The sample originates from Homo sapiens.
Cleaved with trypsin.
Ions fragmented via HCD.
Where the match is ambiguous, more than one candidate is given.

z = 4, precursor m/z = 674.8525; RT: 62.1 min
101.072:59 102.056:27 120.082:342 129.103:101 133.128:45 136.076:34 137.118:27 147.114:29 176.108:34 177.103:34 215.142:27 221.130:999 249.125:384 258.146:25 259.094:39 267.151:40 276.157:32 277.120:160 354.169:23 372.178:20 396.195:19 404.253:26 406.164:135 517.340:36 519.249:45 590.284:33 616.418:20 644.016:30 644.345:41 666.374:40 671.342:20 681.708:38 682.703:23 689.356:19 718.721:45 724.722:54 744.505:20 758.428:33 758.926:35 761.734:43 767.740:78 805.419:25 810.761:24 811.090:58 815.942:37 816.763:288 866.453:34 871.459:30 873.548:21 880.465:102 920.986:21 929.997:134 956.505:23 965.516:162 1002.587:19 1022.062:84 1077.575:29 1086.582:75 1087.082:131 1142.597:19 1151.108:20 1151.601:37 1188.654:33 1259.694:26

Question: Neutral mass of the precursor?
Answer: In daltons, 2695.381, from (m/z − 1.00728) × 4.

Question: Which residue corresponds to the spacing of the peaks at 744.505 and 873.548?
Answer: That is a gap of 129.043, so it matches glutamate (E) (residue mass 129.043).

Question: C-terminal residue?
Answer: Lysine (K)

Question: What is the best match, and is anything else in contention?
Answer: {"TFFEELAVEDKQAGEEEKVLKEK": "confident"}

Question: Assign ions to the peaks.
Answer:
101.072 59 imm. Q
102.056 27 imm. E
120.082 342 imm. F
129.103 101 y1-H2O
133.128 45 n/a
136.076 34 n/a
137.118 27 n/a
147.114 29 y1
176.108 34 n/a
177.103 34 n/a
215.142 27 n/a
221.130 999 a2
249.125 384 b2
258.146 25 y2-H2O
259.094 39 int(EE)
267.151 40 n/a
276.157 32 y2
277.120 160 int(FE)
354.169 23 int(EEL-H2O)
372.178 20 int(EEL)
396.195 19 b3
404.253 26 y3
406.164 135 int(FEE)
517.340 36 y4
519.249 45 int(FEEL)
590.284 33 n/a
616.418 20 n/a
644.016 30 y17+++
644.345 41 y17+++ isotope
666.374 40 n/a
671.342 20 n/a
681.708 38 y18+++
682.703 23 n/a
689.356 19 n/a
718.721 45 n/a
724.722 54 y19+++
744.505 20 y6
758.428 33 y13++
758.926 35 y13++ isotope
761.734 43 n/a
767.740 78 y20+++
805.419 25 n/a
810.761 24 n/a
811.090 58 n/a
815.942 37 y14++
816.763 288 y21+++
866.453 34 n/a
871.459 30 y15-H2O++
873.548 21 y7
880.465 102 y15++
920.986 21 y16-H2O++
929.997 134 y16++
956.505 23 y17-H2O++
965.516 162 y17++
1002.587 19 y8
1022.062 84 y18++
1077.575 29 y19-H2O++
1086.582 75 y19++
1087.082 131 y19++ isotope
1142.597 19 y20-NH3++
1151.108 20 y20++
1151.601 37 y20++ isotope
1188.654 33 y10
1259.694 26 y11

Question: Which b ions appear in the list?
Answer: b2 and b3.

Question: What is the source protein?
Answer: ATP-binding cassette sub-family F member 1 (ABCF1, Q8NE71), residues 40 to 62.

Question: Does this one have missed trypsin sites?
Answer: The number of missed sites is 3: after K11, K18 and K21.

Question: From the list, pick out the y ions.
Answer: y1, y2, y3, y4, y6, y7, y8, y10, y11, y13, y14, y15, y16, y17, y18, y19, y20 and y21.